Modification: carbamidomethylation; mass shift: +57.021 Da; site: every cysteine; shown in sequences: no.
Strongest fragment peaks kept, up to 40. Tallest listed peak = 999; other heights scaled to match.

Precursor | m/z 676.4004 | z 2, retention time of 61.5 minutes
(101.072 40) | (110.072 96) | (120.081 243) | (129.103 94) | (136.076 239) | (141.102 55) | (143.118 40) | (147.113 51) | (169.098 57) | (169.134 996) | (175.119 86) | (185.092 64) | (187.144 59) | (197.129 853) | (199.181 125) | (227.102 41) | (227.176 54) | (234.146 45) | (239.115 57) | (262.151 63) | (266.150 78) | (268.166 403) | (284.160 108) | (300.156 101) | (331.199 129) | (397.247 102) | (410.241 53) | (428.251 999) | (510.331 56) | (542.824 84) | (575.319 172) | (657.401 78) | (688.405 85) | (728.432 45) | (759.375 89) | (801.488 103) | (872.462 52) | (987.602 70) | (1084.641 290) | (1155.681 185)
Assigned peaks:
ion	m/z
y1 +K	147.113
y2 +S	234.146
y3 +P	331.199
y4 +P	428.251
y5 +F	575.319
y6 +L	688.405
y7 +L	801.488
y10 +PSV	1084.641
y10(2+)	542.824
y11 +A	1155.681
b2 +PV	197.129
b3 +A	268.166
y1-H2O	129.103
y4-H2O	410.241
a2	169.134
internal AP-CO	141.102
internal AP	169.098
internal PS	185.092
internal LL-CO	199.181
internal LL	227.176
internal PSV-H2O	266.150
internal PSV	284.160
internal PSVL	397.247
internal PSVLL	510.331
internal PSVLLF	657.401
imm. F	120.081
Interpretation: PVAPSVLLFPPSK
Conf.: 99%
Mods: none
Calculated mass: 1350.7911 Da
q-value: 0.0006
Observed mass: 1350.786 Da
Specificity: one end was not made by the enzyme
Residues the ladder does not order: P1-V2, P4-V6

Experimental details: The origin of the sample is Homo sapiens. Sample details: strain: THP-1; material: nuclear lysate; treatment: anti-QKI5 immunoprecipitation. Enzyme used for proteolysis: trypsin. Spectra from Q Exactive, fragmentation method HCD.